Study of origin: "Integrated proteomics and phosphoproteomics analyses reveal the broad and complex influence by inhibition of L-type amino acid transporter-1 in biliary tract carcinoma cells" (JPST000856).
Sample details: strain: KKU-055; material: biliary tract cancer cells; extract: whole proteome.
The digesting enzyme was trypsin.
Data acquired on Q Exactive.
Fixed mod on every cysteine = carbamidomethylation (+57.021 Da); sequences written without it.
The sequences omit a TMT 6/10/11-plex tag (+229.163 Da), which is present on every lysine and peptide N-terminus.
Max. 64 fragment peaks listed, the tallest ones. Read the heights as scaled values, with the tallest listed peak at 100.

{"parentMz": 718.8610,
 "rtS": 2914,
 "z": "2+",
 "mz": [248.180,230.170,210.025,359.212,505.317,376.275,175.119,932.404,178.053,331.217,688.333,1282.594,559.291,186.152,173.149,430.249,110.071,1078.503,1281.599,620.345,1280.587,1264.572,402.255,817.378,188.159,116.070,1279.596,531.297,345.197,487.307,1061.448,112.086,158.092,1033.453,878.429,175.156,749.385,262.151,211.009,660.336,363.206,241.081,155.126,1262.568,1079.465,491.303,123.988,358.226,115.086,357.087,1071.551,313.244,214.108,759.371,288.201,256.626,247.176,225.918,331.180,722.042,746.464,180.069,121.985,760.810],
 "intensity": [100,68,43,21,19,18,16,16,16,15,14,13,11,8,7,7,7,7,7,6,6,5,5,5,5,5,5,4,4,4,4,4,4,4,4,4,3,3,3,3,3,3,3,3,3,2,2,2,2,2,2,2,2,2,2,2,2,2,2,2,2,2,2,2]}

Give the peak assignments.
whole tag (230.170), a1 (331.217), b1 (359.212), y1 (376.275), a2 (402.255), b2 (430.249), y2-H2O (487.307), y2 (505.317), a3 (531.297), b3 (559.291), y3 (620.345), a4 (660.336), b4 (688.333), y4 (749.385), b5 (817.378), y5 (878.429), b6 (932.404), a7 (1033.453), b7 (1061.448), y7 (1078.503)

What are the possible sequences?
1. EAEEEDEK	99%